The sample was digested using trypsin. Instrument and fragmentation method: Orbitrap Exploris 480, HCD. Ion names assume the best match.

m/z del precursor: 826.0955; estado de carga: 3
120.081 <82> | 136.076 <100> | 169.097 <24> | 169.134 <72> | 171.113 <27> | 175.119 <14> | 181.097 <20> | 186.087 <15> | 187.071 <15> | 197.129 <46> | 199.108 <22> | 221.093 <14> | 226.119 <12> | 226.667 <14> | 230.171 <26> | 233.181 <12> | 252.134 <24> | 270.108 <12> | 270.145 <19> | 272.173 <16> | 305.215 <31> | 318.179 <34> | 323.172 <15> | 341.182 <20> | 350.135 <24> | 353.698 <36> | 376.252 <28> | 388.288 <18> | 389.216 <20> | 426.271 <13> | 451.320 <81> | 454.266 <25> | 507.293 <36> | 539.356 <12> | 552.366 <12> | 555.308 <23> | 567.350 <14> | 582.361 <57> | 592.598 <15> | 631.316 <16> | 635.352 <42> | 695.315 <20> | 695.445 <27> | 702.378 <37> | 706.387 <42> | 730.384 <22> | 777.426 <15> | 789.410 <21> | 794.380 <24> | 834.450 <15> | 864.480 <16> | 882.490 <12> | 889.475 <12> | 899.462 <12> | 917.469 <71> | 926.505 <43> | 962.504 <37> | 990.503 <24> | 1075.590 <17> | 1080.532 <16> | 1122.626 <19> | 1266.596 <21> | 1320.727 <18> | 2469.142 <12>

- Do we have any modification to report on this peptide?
  Yes, list a TMTpro tag on the N-terminus and a TMTpro tag on K16.

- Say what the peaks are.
  - 120.081: F immonium
- 136.076: Y immonium
- 305.215: cleaved tag
- 350.135: internal YGE
- 451.320: y1
- 555.308: b2
- 582.361: y2
- 695.445: y3
- 702.378: b3
- 789.410: b4
- 889.475: a5
- 899.462: b5-H2O
- 917.469: b5
- 1080.532: b6
- 1266.596: b8

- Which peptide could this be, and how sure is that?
  (+304.21)-SYFSQYGEVVDCVIMK(+304.21)
Chance of being right: 0.99
Competing matches: nothing close

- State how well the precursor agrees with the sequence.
  Compared with the calculated m/z (826.0964), the error amounts to -1.1 ppm.

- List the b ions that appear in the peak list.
  b2, b3, b4, b5, b6 and b8.

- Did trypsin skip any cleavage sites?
  No, none.